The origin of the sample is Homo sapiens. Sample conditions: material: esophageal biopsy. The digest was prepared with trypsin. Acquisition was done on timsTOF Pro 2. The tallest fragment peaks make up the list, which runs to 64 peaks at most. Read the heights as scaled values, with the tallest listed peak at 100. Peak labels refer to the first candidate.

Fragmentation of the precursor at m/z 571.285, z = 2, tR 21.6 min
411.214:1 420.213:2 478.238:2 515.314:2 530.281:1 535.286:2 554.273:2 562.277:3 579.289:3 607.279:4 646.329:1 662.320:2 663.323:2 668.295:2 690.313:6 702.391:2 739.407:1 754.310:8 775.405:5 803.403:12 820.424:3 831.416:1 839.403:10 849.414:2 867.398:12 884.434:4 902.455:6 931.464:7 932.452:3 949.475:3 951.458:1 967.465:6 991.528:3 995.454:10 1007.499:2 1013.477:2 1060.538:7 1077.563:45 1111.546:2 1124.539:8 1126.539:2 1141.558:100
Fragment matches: y4 (535.286) | y6 +RE (820.424) | b4 (478.238) | b5 +E (607.279) | b6 +M(ox) (754.310) | b7 +L (867.398) | b8 +Q (995.454) | y6-17 (803.403) | y7-18 (949.475) | b6-64 (690.313) | a7 (839.403) | a8 (967.465) | parent-18^2 (562.277) | parent (1141.558)
Proposed peptide: SSFREM(ox)LQK, probability 99%
Elemental formula: C48H80N14O16S
Theoretical neutral mass: 1140.5597 Da
Bonds covered: 6 of 8
Species: Homo sapiens
Residues the ladder does not order: S1-F3